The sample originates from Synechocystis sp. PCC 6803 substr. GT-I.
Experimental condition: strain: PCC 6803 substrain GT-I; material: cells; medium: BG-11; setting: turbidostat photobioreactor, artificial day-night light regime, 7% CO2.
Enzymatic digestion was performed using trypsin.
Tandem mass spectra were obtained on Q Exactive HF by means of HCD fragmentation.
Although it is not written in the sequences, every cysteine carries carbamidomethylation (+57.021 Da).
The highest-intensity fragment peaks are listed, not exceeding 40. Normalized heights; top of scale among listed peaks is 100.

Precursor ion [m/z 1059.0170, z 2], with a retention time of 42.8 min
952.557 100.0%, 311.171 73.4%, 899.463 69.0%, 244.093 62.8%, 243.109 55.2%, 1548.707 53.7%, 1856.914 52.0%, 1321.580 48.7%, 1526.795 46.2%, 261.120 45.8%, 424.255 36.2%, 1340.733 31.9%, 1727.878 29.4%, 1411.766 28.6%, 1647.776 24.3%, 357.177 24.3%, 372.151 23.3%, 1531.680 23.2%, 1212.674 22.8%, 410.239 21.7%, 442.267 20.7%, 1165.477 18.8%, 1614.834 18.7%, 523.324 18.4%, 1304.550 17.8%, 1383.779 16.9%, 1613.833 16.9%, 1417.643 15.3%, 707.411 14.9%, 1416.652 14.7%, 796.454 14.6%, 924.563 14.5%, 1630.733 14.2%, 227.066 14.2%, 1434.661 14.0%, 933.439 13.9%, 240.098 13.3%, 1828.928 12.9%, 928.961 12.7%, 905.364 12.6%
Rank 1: LGGT[Formyl]IVNIRPYQADSNEQN
Chance of being right: 45%
Precursor neutral mass: 2116.019 Da
Explained peaks: 243.109 [y2-H2O] | 244.093 [y2-NH3] | 261.120 [y2] | 357.177 [b4] | 372.151 [y3-H2O] | 796.454 [b8] | 905.364 [y8] | 924.563 [a9] | 928.961 [b17++] | 952.557 [b9] | 1165.477 [y10] | 1212.674 [b11] | 1304.550 [y11-NH3] | 1321.580 [y11] | 1340.733 [b12] | 1383.779 [a13] | 1411.766 [b13] | 1416.652 [y12-H2O] | 1417.643 [y12-NH3] | 1434.661 [y12] | 1526.795 [b14] | 1531.680 [y13-NH3] | 1548.707 [y13] | 1613.833 [b15] | 1614.834 [b15 13C] | 1630.733 [y14-NH3] | 1647.776 [y14] | 1727.878 [b16] | 1828.928 [a17] | 1856.914 [b17]